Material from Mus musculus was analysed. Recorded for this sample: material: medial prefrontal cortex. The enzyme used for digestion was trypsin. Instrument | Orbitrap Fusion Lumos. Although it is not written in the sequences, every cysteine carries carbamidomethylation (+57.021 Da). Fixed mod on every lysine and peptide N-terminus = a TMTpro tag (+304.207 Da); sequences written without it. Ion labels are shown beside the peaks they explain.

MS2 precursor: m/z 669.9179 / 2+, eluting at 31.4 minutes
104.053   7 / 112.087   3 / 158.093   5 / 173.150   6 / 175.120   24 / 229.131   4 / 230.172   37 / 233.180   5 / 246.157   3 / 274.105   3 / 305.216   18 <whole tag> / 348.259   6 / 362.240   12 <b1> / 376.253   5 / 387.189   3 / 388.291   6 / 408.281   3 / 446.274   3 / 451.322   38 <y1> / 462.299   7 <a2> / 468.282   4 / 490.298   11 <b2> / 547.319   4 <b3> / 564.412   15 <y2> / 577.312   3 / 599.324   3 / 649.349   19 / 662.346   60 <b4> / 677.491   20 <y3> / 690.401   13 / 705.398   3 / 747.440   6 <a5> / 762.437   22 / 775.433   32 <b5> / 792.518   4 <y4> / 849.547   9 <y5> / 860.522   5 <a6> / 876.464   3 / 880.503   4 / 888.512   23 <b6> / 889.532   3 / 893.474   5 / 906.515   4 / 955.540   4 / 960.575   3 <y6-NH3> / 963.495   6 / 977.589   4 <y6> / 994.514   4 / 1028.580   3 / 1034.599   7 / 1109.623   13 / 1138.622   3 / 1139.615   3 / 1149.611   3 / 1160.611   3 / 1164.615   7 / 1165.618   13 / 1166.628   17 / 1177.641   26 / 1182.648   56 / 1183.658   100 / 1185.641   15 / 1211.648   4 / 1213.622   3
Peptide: GQGDLLK
Certainty: 0.99
Alternative assignments: -
Mods: only the fixed ones; Elemental formula: C47[13C]14H105N11[15N]4O17; Monoisotopic mass: 1337.8164 Da; Error: +3.6 ppm; Matched intensity: 35%; Bond coverage: 6 of 6; From protein: Inactive phospholipase C-like protein 1 (Plcl1, Q3USB7); Position in protein: 1037-1043; Organism: Mus musculus; Precursor neutral mass: 1337.821 Da; Order taken from the database: none
Apparently also in the isolation window: ASGELMTVAR, charge 2, m/z 669.87; its peaks: 175.120 = y1 | 246.157 = y2 | 446.274 = y4 | 577.312 = y5 | 649.349 = b4 | 690.401 = y6 | 762.437 = b5 | 876.464 = y8 | 893.474 = b6 | 963.495 = y9